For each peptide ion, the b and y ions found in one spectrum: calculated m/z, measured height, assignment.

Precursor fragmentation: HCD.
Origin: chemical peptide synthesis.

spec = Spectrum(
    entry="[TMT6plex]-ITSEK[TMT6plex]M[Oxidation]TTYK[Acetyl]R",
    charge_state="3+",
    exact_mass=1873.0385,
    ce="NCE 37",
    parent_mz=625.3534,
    mz=np.array([175.119, 343.254, 345.224, 444.302, 508.288, 509.321, 531.334, 582.839, 607.842, 609.336, 633.362, 660.377, 683.886, 710.383, 715.879, 765.418, 766.403, 850.471]),
    height=np.array([999, 599, 70, 190, 190, 400, 90, 90, 100, 789, 130, 220, 320, 210, 30, 120, 180, 140]),
    ion=["y1", "b1", "y2", "b2", "y3", "b5²⁺", "b3", "b6²⁺", "y7²⁺", "y4", "b7²⁺", "b4", "b8²⁺", "y5", "y9²⁺", "b9²⁺", "y10²⁺", "b10²⁺"]
)

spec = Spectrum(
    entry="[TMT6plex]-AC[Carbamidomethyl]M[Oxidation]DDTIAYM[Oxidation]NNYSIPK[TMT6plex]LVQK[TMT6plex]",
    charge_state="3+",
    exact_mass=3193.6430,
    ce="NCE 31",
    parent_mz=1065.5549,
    mz=np.array([301.207, 376.276, 461.238, 504.334, 585.902, 603.403, 642.444, 685.960, 716.487, 723.300, 767.492, 824.514, 838.327, 881.535, 939.375, 955.053, 1052.459, 1072.103, 1123.496, 1170.797, 1179.169, 1283.881, 1286.559, 1370.914]),
    height=np.array([100, 240, 40, 160, 839, 100, 150, 130, 70, 70, 100, 120, 140, 80, 90, 60, 230, 80, 260, 999, 80, 90, 140, 140]),
    ion=["b1", "y1", "b2", "y2", "y6²⁺", "y3", "y7²⁺", "y8²⁺", "y4", "b4", "y9²⁺", "y10²⁺", "b5", "y11²⁺", "b6", "y12²⁺", "b7", "y14²⁺", "b8", "y6", "y16²⁺", "y7", "b9", "y8"]
)

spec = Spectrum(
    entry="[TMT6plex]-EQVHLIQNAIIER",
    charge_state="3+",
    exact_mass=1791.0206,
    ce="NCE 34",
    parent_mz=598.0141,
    mz=np.array([175.119, 304.162, 359.213, 362.203, 417.246, 418.745, 475.287, 487.271, 530.330, 539.316, 586.340, 596.338, 601.367, 603.851, 631.856, 715.410, 723.399, 836.483, 843.468, 956.552, 1069.636]),
    height=np.array([80, 20, 10, 999, 40, 360, 70, 70, 40, 50, 230, 40, 50, 20, 50, 90, 80, 10, 130, 100, 30]),
    ion=["y1", "y2", "b1", "b4²⁺", "y3", "b5²⁺", "b6²⁺", "b2", "y4", "b7²⁺", "b3", "b8²⁺", "y5", "y10²⁺", "b9²⁺", "y6", "b4", "b5", "y7", "y8", "y9"]
)

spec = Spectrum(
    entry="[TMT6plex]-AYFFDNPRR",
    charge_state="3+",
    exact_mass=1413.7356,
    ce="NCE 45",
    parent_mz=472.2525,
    mz=np.array([175.119, 214.640, 271.662, 301.207, 329.175, 402.709, 428.273, 464.271, 476.243, 542.316, 611.339, 657.343, 758.407, 804.411, 873.434, 951.480]),
    height=np.array([879, 150, 210, 999, 10, 20, 50, 959, 20, 50, 290, 20, 20, 20, 80, 20]),
    ion=["y1", "y3²⁺", "y4²⁺", "b1", "y5²⁺", "y6²⁺", "y3", "b2", "y7²⁺", "y4", "b3", "y5", "b4", "y6", "b5", "y7"]
)

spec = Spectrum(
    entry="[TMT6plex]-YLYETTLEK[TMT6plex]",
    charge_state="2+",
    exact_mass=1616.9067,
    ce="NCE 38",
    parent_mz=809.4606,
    mz=np.array([376.276, 393.234, 505.318, 506.318, 618.402, 669.381, 719.450, 798.424, 820.498, 899.471, 949.540, 1000.519, 1112.604, 1113.603, 1225.688, 1242.646]),
    height=np.array([569, 999, 290, 539, 150, 190, 130, 220, 150, 100, 90, 80, 100, 70, 60, 40]),
    ion=["y1", "b1", "y2", "b2", "y3", "b3", "y4", "b4", "y5", "b5", "y6", "b6", "y7", "b7", "y8", "b8"]
)